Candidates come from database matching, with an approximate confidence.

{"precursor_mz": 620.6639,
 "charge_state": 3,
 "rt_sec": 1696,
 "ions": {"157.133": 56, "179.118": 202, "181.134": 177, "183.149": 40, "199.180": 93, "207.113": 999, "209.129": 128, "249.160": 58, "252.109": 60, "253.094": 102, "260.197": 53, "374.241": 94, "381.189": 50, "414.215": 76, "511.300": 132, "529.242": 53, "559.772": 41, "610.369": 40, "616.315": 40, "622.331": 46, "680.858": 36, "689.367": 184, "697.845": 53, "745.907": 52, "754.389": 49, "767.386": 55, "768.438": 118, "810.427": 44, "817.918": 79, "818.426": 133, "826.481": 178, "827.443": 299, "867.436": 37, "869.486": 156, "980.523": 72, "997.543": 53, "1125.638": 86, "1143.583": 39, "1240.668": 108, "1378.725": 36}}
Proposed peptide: unknown
Measured neutral mass: 1858.970 Da

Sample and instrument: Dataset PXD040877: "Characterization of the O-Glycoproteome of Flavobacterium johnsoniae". Biological source: Flavobacterium johnsoniae UW101. Recorded for this sample: strain: UW101; extract: SDS-PAGE gel bands, trypsin digest. Proteins were cut into peptides with trypsin. Mass spectrometer: Orbitrap Fusion Lumos.